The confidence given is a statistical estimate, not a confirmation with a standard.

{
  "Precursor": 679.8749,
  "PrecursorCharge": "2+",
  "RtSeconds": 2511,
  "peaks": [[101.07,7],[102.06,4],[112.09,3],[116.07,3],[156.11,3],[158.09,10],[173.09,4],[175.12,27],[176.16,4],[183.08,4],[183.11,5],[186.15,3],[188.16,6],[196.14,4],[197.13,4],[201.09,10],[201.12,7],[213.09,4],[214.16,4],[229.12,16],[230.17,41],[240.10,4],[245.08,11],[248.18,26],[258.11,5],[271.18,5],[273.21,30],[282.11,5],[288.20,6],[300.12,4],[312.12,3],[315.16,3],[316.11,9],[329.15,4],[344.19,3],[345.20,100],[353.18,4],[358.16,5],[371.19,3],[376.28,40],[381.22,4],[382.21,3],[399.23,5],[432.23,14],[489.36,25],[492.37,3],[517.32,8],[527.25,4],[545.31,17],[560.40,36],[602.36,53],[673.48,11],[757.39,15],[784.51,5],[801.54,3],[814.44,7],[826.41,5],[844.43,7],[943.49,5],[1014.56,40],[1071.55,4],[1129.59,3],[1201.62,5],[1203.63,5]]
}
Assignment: [TMT6plex]-N[Deamidated]SLPDSVQIR, near certain, 99%
PTMs: a TMT 6/10/11-plex tag on the N-terminus and deamidation on N1; Formula: C55[13C]4H100N15[15N]O20; Calculated monoisotopic mass: 1357.7404 Da; Cleavages seen: 8 of 9; Order not shown by the fragments: P4-D5
Annotated peaks: y1 at 175.12 | y2 at 288.20 | y5 at 602.36 | y7 at 814.44 | y9 at 1014.56 | b1 at 345.20 | b2 at 432.23 | b3 at 545.31 | b5 at 757.39 | b6 at 844.43 | b7 at 943.49 | b8 at 1071.55 | y1-NH3 at 158.09 | y2-NH3 at 271.18 | y3-NH3 at 399.23 | b6-H2O at 826.41 | a3 at 517.32 | internal SL-H2O at 183.11 | internal SL at 201.12 | internal PD at 213.09 | internal PDS-H2O at 282.11 | internal PDS at 300.12 | internal SVQ at 315.16 | internal PDSVQ at 527.25 | immonium Q at 101.07 | immonium R-NH3 at 112.09 | intact tag at 230.17

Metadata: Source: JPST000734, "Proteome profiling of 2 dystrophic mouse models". Source species: Mus musculus. The sample: strain: C57BL/6 background; material: tibialis anterior muscle; health: mixed: healthy and Duchenne muscular dystrophy models; time: 16 weeks of age; multiplexed genotypes: wild type, mdx, mdx52 (3 mice each); fraction: IEF fraction 07. The proteins had been digested by trypsin. Mass spectrometer: Q Exactive. Fragmentation method: HCD.